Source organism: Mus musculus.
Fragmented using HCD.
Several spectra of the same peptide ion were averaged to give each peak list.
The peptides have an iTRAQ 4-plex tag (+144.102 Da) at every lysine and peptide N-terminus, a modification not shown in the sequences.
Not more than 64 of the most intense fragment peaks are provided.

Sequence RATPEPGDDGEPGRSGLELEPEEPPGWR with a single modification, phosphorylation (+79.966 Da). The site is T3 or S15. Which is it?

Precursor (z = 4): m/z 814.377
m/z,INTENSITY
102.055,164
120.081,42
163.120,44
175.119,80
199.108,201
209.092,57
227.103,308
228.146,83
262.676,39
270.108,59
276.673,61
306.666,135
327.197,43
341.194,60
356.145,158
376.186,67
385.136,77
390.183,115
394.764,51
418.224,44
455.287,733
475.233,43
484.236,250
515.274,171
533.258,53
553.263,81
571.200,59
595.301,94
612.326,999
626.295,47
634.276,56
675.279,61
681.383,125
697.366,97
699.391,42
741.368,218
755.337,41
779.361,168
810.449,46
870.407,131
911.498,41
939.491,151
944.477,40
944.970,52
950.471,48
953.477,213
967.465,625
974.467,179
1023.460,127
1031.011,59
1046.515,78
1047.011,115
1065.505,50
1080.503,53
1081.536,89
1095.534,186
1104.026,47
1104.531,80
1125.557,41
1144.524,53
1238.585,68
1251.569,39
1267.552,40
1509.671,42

Agreement with b5²⁺ at 390.183, b5 at 779.361 and y17²⁺ at 953.477 is found for T3 but not for S15. T3 is the modified position, so the peptide reads RAT[Phospho]PEPGDDGEPGRSGLELEPEEPPGWR.

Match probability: 99%
Marked peaks:
102.055	E immonium
175.119	y1
199.108	internal-PE-CO
209.092	internal-PE-H2O
227.103	internal-PE
228.146	b3-H3PO4²⁺
270.108	internal-PGD
276.673	b4-H3PO4²⁺
306.666	y5²⁺
341.194	b5-H3PO4²⁺
356.145	internal-EPE
385.136	internal-PGDD
390.183	b5²⁺
418.224	y3
455.287	b3-H3PO4
475.233	y8-H2O²⁺
484.236	y8²⁺
515.274	y4
533.258	b9-H3PO4²⁺
553.263	b3
571.200	internal-PGDDGE
595.301	y5-NH3
612.326	y5
626.295	b11-H3PO4²⁺
675.279	b11²⁺
681.383	b5-H3PO4
741.368	y6
779.361	b5
870.407	y7
944.477	y17-H2O²⁺
944.970	y17-NH3²⁺
953.477	y17²⁺
967.465	y8
974.467	b18-H3PO4²⁺
1023.460	b18²⁺
1031.011	b19-H3PO4²⁺
1046.515	y19²⁺
1047.011	y19²⁺ 13C
1065.505	b9-H3PO4
1095.534	b20-H3PO4²⁺
1104.026	y20²⁺
1104.531	y20²⁺ 13C
1144.524	b20²⁺
1238.585	y23²⁺
1251.569	b11-H3PO4